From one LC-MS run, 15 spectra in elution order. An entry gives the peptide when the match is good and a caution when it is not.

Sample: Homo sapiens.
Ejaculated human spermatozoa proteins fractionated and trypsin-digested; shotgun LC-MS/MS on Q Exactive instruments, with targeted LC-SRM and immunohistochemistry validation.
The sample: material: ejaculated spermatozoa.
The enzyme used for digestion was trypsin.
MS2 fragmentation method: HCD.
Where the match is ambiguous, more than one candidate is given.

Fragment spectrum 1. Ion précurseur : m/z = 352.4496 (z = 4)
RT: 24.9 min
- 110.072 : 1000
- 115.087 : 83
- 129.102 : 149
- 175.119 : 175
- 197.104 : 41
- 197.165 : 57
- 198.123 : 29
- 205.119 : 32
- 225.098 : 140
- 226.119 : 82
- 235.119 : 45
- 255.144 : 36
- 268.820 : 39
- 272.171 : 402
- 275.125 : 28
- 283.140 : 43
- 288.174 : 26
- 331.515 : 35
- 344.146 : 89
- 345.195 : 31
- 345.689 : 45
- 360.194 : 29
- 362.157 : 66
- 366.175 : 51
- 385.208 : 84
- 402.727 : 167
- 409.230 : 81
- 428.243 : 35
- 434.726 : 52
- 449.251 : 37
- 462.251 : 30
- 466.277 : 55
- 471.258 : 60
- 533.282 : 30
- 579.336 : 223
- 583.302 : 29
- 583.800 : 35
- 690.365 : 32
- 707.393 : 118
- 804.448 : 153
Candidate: KISHHPQGLHPR (confidence 99%)
Molecular formula: C62H99N23O15 | Mass error: +0.1 ppm
Identified fragments: immonium H = 110.072; y1 = 175.119; SH-CO internal = 197.104; PQ-CO internal = 198.123; y3(2+) = 205.119; SH internal = 225.098; PQ internal = 226.119; HP internal = 235.119; y2-NH3 = 255.144; y7(3+) = 268.820; y2 = 272.171; HH internal = 275.125; PQG internal = 283.140; SHH-H2O internal = 344.146; y6-NH3(2+) = 345.689; y9(3+) = 360.194; SHH internal = 362.157; y7(2+) = 402.727; y3 = 409.230; b8-NH3(2+) = 434.726; b4-NH3 = 449.251; b4 = 466.277; y8(2+) = 471.258; PQGLH internal = 533.282; y5 = 579.336; y10(2+) = 583.302; y10(2+) 13C = 583.800; y6-NH3 = 690.365; y6 = 707.393; y7 = 804.448

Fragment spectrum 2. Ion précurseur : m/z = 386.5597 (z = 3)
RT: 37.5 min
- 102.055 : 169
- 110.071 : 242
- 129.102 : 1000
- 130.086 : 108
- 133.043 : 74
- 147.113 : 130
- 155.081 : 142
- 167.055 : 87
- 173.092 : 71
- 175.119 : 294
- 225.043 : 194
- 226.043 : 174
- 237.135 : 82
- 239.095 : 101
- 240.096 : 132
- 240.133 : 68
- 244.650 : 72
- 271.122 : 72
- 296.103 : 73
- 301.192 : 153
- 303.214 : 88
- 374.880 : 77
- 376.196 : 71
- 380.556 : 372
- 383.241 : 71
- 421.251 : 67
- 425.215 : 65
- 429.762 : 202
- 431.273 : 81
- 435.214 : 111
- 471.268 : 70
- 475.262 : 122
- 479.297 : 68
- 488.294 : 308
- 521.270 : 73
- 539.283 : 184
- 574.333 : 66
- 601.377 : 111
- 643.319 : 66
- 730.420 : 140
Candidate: EAVKELGQKR (confidence 99%)
Molecular formula: C49H88N16O16 | Mass error: +0.7 ppm
Identified fragments: a1 = 102.055; a2 = 173.092; y1 = 175.119; y4(2+) = 244.650; y5(2+) = 301.192; y2 = 303.214; prec-H2O(3+) = 380.556; y7-NH3(2+) = 421.251; y7(2+) = 429.762; y3 = 431.273; y4-NH3 = 471.268; y8(2+) = 479.297; y4 = 488.294; b5-H2O = 539.283; y5 = 601.377; y6 = 730.420

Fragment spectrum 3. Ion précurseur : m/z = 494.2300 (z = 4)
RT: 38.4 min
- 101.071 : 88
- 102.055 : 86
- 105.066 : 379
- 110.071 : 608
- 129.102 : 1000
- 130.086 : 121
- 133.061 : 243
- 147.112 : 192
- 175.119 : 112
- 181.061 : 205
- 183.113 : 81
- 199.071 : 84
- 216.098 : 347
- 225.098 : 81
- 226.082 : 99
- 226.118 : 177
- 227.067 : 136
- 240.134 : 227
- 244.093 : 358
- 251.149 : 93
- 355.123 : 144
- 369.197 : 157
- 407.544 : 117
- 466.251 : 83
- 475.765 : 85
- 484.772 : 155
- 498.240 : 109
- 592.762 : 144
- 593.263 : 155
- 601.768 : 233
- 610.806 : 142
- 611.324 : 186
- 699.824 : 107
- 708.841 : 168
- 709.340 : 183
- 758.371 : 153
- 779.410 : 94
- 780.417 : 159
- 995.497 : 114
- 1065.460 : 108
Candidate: SQN(deam)QVTIHSQDQEHGHK (confidence 50%); SQNQ(deam)VTIHSQDQEHGHK (confidence 35%)
Same sequence; the site is what is uncertain.
Identified fragments (best match): immonium Q = 101.071; immonium E = 102.055; immonium H = 110.071; y1-H2O = 129.102; y1-NH3 = 130.086; y1 = 147.112; b2-NH3 = 199.071; b2 = 216.098; y10-H2O(2+) = 592.762; y10-NH3(2+) = 593.263; y10(2+) = 601.768; y12-H2O(2+) = 699.824; y12(2+) = 708.841; y12(2+) 13C = 709.340; y13(2+) = 758.371; y9 = 1065.460
Further peaks fit a co-eluting peptide: EKPQQSPAIEHGR, charge 3, m/z 492.92; its peaks: y1 = 175.119; y3 = 369.197; y4 = 498.240; y5 = 611.324; y7 = 779.410

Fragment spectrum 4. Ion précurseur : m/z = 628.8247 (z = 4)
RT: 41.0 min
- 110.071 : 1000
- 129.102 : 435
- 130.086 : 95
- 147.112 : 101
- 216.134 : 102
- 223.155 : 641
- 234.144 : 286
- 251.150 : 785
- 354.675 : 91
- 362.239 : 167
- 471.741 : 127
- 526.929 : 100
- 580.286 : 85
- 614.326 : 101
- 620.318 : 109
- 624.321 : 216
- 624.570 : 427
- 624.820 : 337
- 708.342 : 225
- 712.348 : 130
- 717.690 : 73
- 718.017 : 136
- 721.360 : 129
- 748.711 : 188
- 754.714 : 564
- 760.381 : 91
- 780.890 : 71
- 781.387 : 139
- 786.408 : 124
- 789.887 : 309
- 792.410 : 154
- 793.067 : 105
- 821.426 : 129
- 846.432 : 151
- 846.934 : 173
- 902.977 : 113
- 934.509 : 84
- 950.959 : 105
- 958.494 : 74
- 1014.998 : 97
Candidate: HLGGSQQLLHNKQEGRDHDKSK (confidence 99%)
Molecular formula: C104H170N38O35 | Mass error: +0.2 ppm
Identified fragments: immonium H = 110.071; y1-H2O = 129.102; y1-NH3 = 130.086; y1 = 147.112; y2-H2O = 216.134; a2 = 223.155; y2 = 234.144; b2 = 251.150; b7(2+) = 354.675; y3 = 362.239; y8(2+) = 471.741; y13(3+) = 526.929; b6 = 580.286; y5 = 614.326; prec-H2O(4+) = 624.321; prec-NH3(4+) = 624.570; prec-NH3(4+) 13C = 624.820; b7 = 708.342; y12-H2O(2+) = 712.348; b19(3+) = 717.690; y12(2+) = 721.360; y20(3+) = 754.714; b20(3+) = 760.381; y13-H2O(2+) = 780.890; y13(2+) = 789.887; y21(3+) = 792.410; b8 = 821.426; y14(2+) = 846.432; y14(2+) 13C = 846.934; y15(2+) = 902.977; b9 = 934.509; y16-NH3(2+) = 958.494

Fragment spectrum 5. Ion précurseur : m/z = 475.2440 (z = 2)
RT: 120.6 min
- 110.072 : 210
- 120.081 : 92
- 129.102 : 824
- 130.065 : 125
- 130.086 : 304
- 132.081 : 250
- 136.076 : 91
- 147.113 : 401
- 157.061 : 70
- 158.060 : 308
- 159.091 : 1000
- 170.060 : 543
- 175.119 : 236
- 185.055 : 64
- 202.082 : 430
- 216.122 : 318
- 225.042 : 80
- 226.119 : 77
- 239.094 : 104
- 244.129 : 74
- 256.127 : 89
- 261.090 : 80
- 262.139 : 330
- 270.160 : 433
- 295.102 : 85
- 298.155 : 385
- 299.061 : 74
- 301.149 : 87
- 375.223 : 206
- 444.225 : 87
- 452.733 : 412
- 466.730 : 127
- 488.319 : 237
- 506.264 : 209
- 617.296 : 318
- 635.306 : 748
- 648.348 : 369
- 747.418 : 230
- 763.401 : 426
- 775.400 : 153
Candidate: WKEMLDK (confidence 99%)
Molecular formula: C43H68N10O12S | Mass error: -0.5 ppm
Identified fragments: y1-H2O = 129.102; y1-NH3 = 130.086; y1 = 147.113; immonium W = 159.091; y2-H2O = 244.129; EM internal = 261.090; y2 = 262.139; b2-NH3 = 298.155; y3 = 375.223; b3 = 444.225; prec-NH3(2+) = 466.730; y4 = 506.264; y5-H2O = 617.296; y5 = 635.306; y6 = 763.401

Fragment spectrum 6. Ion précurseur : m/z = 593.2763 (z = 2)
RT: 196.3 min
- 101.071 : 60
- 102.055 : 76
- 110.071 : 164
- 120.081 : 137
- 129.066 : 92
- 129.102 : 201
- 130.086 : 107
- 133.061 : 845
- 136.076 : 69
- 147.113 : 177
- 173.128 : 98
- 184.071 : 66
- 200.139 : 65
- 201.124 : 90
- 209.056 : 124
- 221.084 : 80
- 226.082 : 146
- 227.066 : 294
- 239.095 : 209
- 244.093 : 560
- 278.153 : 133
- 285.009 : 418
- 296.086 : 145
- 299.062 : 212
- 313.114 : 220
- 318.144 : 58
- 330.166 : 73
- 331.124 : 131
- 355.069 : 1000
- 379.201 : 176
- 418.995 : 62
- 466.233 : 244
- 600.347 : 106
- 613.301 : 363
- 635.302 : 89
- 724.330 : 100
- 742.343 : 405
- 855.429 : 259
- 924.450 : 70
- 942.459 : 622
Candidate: N(deam)QSLEFSTMK (confidence 85%); NQ(deam)SLEFSTMK (confidence 15%)
Same sequence; the site is what is uncertain.
Molecular formula: C50H80N12O19S | Mass error: -0.2 ppm
Identified fragments (best match): immonium Q = 101.071; immonium E = 102.055; immonium F = 120.081; y1-H2O = 129.102; y1-NH3 = 130.086; y1 = 147.113; SL-CO internal = 173.128; SL internal = 201.124; b2-H2O = 226.082; b2-NH3 = 227.066; b2 = 244.093; y2 = 278.153; b3-H2O = 313.114; SLE internal = 330.166; b3 = 331.124; y3 = 379.201; y4 = 466.233; y5 = 613.301; y6-H2O = 724.330; y6 = 742.343; y7 = 855.429; y8-H2O = 924.450; y8 = 942.459

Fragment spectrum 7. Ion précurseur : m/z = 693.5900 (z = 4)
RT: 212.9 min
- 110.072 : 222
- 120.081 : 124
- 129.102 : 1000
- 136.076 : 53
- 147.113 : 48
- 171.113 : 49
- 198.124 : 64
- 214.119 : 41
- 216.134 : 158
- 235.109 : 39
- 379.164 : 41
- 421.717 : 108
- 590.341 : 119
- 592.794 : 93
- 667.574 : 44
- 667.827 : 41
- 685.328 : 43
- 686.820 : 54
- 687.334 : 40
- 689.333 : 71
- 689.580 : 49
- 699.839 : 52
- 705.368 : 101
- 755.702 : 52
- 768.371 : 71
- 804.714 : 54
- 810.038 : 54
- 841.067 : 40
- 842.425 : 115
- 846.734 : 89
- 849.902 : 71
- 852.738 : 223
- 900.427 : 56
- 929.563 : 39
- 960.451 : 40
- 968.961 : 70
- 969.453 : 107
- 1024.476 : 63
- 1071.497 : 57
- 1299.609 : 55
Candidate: SKGSFSIQHTYHVDINDHDWTRK (confidence 99%)
Molecular formula: C122H179N37O38 | Mass error: +3.5 ppm
Identified fragments: immonium H = 110.072; immonium F = 120.081; y1-H2O = 129.102; immonium Y = 136.076; y1 = 147.113; b2-H2O = 198.124; b2 = 216.134; SF internal = 235.109; GSFS internal = 379.164; y6(2+) = 421.717; y4 = 590.341; y9(2+) = 592.794; b12(2+) = 687.334; prec-NH3(4+) = 689.333; prec-NH3(4+) 13C = 689.580; y11(2+) = 699.839; y5 = 705.368; y18(3+) = 755.702; y12(2+) = 768.371; y19(3+) = 804.714; y6 = 842.425; y13(2+) = 849.902; y21(3+) = 852.738; y14(2+) = 900.427; y15-NH3(2+) = 960.451; y15(2+) = 968.961; y16-NH3(2+) = 1024.476; y8 = 1071.497; y10 = 1299.609

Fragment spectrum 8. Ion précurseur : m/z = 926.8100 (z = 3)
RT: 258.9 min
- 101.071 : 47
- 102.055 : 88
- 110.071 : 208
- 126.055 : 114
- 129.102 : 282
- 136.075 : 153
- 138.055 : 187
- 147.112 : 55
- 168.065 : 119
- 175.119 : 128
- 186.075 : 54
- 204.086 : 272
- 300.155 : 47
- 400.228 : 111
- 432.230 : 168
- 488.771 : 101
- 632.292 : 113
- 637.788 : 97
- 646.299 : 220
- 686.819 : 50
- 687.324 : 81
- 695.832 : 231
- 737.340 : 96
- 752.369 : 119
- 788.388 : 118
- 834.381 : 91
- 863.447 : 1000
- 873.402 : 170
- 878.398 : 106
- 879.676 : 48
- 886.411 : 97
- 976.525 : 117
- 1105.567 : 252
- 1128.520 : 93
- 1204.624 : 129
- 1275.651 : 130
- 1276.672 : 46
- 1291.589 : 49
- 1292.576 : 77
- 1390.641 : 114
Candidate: AGTLSTTGHSTNYVIAVEIPTHQPQR (confidence 90%)
Molecular formula: C120H192N36O40 | Mass error: -0.5 ppm
Identified fragments: a2 = 101.071; immonium E = 102.055; immonium H = 110.071; immonium Y = 136.075; y1 = 175.119; AVE internal = 300.155; y3 = 400.228; y7(2+) = 432.230; y8(2+) = 488.771; b13-NH3(2+) = 637.788; b13(2+) = 646.299; b14-H2O(2+) = 686.819; b14-NH3(2+) = 687.324; b14(2+) = 695.832; b15(2+) = 752.369; y7 = 863.447; y8 = 976.525; y9 = 1105.567; b12 = 1128.520; y10 = 1204.624; b13 = 1291.589; b14 = 1390.641

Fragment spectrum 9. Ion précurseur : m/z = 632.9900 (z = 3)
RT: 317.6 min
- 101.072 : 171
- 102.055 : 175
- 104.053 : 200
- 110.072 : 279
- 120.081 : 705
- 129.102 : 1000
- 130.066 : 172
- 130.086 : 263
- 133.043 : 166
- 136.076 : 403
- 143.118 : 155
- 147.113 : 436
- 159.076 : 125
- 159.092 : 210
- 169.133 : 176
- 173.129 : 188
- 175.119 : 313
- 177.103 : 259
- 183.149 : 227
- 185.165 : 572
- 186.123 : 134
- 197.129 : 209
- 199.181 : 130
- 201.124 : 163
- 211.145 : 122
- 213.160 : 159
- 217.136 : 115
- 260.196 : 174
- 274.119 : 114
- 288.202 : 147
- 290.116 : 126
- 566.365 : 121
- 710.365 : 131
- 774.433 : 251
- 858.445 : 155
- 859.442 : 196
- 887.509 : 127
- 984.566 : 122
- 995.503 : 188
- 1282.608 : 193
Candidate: LVSAMISAEGEVMEFRK (confidence 90%)
Molecular formula: C82H137N21O26S2 | Mass error: -0.2 ppm
Identified fragments: immonium E = 102.055; immonium M = 104.053; immonium F = 120.081; y1-H2O = 129.102; y1-NH3 = 130.086; y1 = 147.113; a2 = 185.165; b2 = 213.160; SAM internal = 290.116; y5 = 710.365; y8 = 995.503; y11 = 1282.608

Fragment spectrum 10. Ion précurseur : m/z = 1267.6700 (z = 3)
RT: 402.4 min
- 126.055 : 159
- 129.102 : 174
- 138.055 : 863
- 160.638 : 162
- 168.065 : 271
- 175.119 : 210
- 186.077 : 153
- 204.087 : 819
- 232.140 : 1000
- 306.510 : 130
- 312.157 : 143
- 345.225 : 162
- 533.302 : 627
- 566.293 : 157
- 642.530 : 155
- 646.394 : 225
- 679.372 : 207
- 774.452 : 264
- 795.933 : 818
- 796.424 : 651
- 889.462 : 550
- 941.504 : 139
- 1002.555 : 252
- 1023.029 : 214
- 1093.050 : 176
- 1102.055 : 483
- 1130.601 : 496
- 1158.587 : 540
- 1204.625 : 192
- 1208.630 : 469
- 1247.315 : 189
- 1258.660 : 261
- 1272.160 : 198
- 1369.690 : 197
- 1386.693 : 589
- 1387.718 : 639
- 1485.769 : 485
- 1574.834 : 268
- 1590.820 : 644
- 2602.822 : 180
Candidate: LESVHIILRDGLEDPLEDTGLVQQQLDQLSTIGR (confidence 90%)
Molecular formula: C164H274N46O57 | Mass error: -2.0 ppm
Identified fragments: y1 = 175.119; y2 = 232.140; b3-H2O = 312.157; y3 = 345.225; y5 = 533.302; b5 = 566.293; y6 = 646.394; b6 = 679.372; y7 = 774.452; b14(2+) = 795.933; y8 = 889.462; y9 = 1002.555; b18(2+) = 1023.029; b20-H2O(2+) = 1093.050; b20(2+) = 1102.055; y10 = 1130.601; b21(2+) = 1158.587; y11 = 1258.660; b23(2+) = 1272.160; y12-NH3 = 1369.690; b14 = 1590.820

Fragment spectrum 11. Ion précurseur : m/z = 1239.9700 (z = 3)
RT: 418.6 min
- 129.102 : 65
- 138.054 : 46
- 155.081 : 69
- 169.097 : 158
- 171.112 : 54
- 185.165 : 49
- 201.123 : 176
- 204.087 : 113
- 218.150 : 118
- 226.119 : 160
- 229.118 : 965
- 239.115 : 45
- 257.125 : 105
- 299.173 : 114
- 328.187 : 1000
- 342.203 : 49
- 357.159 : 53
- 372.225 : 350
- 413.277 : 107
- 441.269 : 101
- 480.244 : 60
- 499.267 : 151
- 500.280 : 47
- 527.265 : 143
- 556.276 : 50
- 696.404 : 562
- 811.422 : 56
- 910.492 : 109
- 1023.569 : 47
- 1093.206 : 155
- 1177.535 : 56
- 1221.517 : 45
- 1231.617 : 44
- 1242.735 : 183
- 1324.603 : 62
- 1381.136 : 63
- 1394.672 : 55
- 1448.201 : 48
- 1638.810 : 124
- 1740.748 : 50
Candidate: VEVLPALTDNYMYLVIDDETKEAAIVDPVQPQK isolated at M+1 (confidence 85%)
Molecular formula: C167H266N38O55S
Identified fragments: y1-H2O = 129.102; PA internal = 169.097; a2 = 201.123; QP internal = 226.119; b2 = 229.118; b3 = 328.187; EVL internal = 342.203; y3 = 372.225; a4 = 413.277; b4 = 441.269; y4 = 500.280; y6 = 696.404; y7 = 811.422; y8 = 910.492; y9 = 1023.569; y29(2+) = 1638.810

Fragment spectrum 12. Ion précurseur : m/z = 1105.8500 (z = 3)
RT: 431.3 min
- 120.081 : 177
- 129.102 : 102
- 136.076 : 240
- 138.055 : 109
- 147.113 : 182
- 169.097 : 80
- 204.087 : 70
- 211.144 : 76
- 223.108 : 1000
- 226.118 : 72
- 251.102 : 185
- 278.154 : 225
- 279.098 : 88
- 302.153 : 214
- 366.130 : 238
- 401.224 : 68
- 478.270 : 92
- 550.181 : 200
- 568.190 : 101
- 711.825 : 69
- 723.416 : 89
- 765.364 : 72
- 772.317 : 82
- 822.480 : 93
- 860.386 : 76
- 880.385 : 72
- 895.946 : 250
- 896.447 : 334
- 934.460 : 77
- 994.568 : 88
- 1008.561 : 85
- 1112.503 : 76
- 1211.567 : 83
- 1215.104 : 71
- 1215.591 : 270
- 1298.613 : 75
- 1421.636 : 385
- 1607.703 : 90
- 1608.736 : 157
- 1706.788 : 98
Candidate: SYDSDFTAPLVLYHVWPALMEN(deam)DC(cam)VIMK (confidence 90%)
Molecular formula: C151H223N33O45S3 | Mass error: -1.7 ppm
Identified fragments: immonium F = 120.081; y1-H2O = 129.102; immonium Y = 136.076; y1 = 147.113; AP internal = 169.097; PL internal = 211.144; a2 = 223.108; b2 = 251.102; y2 = 278.154; YD internal = 279.098; b3 = 366.130; b5-H2O = 550.181; b5 = 568.190; PLVLYH internal = 723.416; y6 = 765.364; y7 = 880.385; y20(2+) = 1215.104; y12 = 1421.636; y13 = 1607.703; y14 = 1706.788

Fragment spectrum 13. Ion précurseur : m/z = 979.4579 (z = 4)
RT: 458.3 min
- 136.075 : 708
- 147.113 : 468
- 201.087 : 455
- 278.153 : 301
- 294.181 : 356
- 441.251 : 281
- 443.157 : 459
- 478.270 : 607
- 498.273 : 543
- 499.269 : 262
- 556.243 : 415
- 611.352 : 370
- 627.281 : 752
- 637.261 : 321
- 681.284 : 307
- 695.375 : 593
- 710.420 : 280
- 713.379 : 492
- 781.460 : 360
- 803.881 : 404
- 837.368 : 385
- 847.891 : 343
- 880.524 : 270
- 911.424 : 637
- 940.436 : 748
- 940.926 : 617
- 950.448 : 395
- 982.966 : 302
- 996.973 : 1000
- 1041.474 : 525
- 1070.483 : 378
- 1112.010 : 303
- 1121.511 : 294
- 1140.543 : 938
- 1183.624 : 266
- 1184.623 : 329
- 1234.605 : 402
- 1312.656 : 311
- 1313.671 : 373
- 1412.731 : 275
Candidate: FRGQERPDDFTASVSEGIM(ox)TYANSVVSDMMVSIMK (confidence 90%)
Molecular formula: C166H264N44O57S4 | Mass error: +0.8 ppm
Identified fragments: immonium Y = 136.075; y1 = 147.113; y2 = 278.153; y4 = 478.270; b14(2+) = 803.881; b17(2+) = 940.436; b18(2+) = 996.973; y9 = 1041.474; b19(2+) = 1070.483; b20-H2O(2+) = 1112.010; y10 = 1140.543

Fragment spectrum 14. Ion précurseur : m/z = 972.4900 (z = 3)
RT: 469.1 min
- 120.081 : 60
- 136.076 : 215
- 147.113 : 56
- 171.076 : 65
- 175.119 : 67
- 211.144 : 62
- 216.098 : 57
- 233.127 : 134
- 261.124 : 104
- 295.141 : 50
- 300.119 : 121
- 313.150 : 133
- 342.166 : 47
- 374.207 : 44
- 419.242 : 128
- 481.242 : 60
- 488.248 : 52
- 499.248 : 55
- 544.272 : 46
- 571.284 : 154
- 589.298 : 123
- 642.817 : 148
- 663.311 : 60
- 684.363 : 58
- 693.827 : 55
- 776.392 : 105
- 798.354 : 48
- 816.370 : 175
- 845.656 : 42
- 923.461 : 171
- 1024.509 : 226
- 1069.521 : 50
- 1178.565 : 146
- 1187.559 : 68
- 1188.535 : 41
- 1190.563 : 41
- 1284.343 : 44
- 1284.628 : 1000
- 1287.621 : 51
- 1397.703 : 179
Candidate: STEPSQSVPLYNTLLPYTFLEDMIR isolated at M+1 (confidence 90%)
Molecular formula: C132H204N30O42S
Identified fragments: immonium F = 120.081; immonium Y = 136.076; b2-H2O = 171.076; y1 = 175.119; PL internal = 211.144; SQ internal = 216.098; PY-CO internal = 233.127; PY internal = 261.124; PSQ-H2O internal = 295.141; b3-H2O = 300.119; PSQ internal = 313.150; PLY internal = 374.207; y3 = 419.242; PLYN internal = 488.248; PSQSV internal = 499.248; PLYNT internal = 589.298; y10(2+) = 642.817; y5 = 663.311; y6 = 776.392; b8-H2O = 798.354; b8 = 816.370; y7 = 923.461; y8 = 1024.509; y9 = 1187.559; y10 = 1284.628; y11 = 1397.703

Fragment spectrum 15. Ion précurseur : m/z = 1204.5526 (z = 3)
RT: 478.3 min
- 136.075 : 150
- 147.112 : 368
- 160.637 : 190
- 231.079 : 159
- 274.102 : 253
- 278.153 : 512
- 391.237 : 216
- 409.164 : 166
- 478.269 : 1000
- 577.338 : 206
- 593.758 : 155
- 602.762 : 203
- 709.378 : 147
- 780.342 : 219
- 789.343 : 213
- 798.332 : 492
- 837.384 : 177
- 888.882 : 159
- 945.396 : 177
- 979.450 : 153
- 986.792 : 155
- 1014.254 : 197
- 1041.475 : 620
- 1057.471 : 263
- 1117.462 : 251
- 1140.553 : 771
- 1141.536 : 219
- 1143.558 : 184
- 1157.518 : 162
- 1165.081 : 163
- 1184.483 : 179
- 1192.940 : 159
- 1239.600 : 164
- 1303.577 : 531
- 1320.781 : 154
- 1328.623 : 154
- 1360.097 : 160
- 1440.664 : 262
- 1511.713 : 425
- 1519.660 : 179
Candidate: GQERPDDFTASVSEGIM(ox)TYANSVVSDMMVSIMK (confidence 90%)
Molecular formula: C151H243N39O55S4 | Mass error: +1.7 ppm
Identified fragments: immonium Y = 136.075; y1 = 147.112; SEG internal = 274.102; y2 = 278.153; y3 = 391.237; y4 = 478.269; y5 = 577.338; b11-H2O(2+) = 593.758; b11(2+) = 602.762; b7-H2O = 780.342; b7 = 798.332; b8 = 945.396; y9 = 1041.475; y10 = 1140.553; y11 = 1239.600; b12 = 1303.577; y13 = 1440.664; y14 = 1511.713; b14 = 1519.660